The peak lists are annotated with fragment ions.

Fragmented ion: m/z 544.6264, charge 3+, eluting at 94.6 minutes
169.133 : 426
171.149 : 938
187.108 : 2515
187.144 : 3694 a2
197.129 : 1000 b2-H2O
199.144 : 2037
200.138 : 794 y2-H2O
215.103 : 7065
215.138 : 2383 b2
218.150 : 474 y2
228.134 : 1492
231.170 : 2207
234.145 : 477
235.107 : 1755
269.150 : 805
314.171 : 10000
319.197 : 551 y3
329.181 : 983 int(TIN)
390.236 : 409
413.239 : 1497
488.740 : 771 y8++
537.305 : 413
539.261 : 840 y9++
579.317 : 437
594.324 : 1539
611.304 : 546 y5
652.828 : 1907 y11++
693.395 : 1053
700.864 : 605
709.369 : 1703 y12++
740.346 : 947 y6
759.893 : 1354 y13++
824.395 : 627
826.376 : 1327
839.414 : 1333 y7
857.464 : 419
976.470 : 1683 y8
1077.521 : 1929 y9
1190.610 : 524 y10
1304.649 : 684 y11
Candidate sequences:
  ITINITHVEYETAK [0.99]
Calculated mass: 1630.8566 Da
Share of listed intensity explained: 39%
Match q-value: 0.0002
Protein match: Elongation factor Tu (tufA, O66429)
Organism: Aquifex aeolicus
Observed mass: 1630.857 Da
Termini: one end was not made by the enzyme

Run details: Species: Aquifex aeolicus. Cleaved with trypsin. Which instrument and fragmentation? Q Exactive and HCD.